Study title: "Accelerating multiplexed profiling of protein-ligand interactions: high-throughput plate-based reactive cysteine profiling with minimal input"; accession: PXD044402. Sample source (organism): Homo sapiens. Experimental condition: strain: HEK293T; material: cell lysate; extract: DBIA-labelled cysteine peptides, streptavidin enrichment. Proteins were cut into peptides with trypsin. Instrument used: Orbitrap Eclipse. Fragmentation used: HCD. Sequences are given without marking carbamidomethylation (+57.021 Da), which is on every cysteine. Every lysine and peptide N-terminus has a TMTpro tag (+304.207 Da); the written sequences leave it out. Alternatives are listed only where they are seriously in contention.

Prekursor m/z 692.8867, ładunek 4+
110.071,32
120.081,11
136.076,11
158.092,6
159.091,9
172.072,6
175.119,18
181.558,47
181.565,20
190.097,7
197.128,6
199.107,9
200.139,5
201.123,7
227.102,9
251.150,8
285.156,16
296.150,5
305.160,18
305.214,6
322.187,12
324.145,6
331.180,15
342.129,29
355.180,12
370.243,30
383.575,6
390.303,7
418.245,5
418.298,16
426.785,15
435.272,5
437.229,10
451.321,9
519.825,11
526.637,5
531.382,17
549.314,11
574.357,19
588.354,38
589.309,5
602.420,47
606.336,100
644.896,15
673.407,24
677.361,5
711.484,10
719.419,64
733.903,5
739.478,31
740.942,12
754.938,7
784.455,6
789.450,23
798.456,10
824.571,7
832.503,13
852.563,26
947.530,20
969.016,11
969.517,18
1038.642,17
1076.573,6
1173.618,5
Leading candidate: ILAHLWHLGYSPEDIIGNIFR
Reliability: 99%
Modified residues: only the fixed ones
Observed mass: 2767.518 Da
Stretches of unproven order: none
Peak labels:
110.071,32 <imm H>
120.081,11 <imm F>
136.076,11 <imm Y>
158.092,6 <y1-NH3+>
159.091,9 <imm W>
172.072,6 <internal GN>
175.119,18 <y1+>
181.558,47 <n/a>
181.565,20 <n/a>
190.097,7 <n/a>
197.128,6 <n/a>
199.107,9 <internal PE-CO>
200.139,5 <n/a>
201.123,7 <n/a>
227.102,9 <internal PE>
251.150,8 <internal HL>
285.156,16 <internal IGN>
296.150,5 <internal WH-CO>
305.160,18 <y2-NH3+>
305.214,6 <tag ion>
322.187,12 <y2+>
324.145,6 <internal WH>
331.180,15 <n/a>
342.129,29 <internal PED>
355.180,12 <n/a>
370.243,30 <b4++>
383.575,6 <n/a>
390.303,7 <a1+>
418.245,5 <y3-NH3+>
418.298,16 <b1+>
426.785,15 <b5++>
435.272,5 <y3+>
437.229,10 <internal HLW>
451.321,9 <n/a>
519.825,11 <b6++>
526.637,5 <n/a>
531.382,17 <b2+>
549.314,11 <y4+>
574.357,19 <n/a>
588.354,38 <b7++>
589.309,5 <y5-NH3+>
602.420,47 <b3+>
606.336,100 <y5+>
644.896,15 <b8++>
673.407,24 <b9++>
677.361,5 <y17+++>
711.484,10 <a4+>
719.419,64 <y6+>
733.903,5 <n/a>
739.478,31 <b4+>
740.942,12 <n/a>
754.938,7 <b10++>
784.455,6 <n/a>
789.450,23 <b11-H2O++>
798.456,10 <b11++>
824.571,7 <a5+>
832.503,13 <y7+>
852.563,26 <b5+>
947.530,20 <y8+>
969.016,11 <b14++>
969.517,18 <b14++ isotope>
1038.642,17 <b6+>
1076.573,6 <y9+>
1173.618,5 <y10+>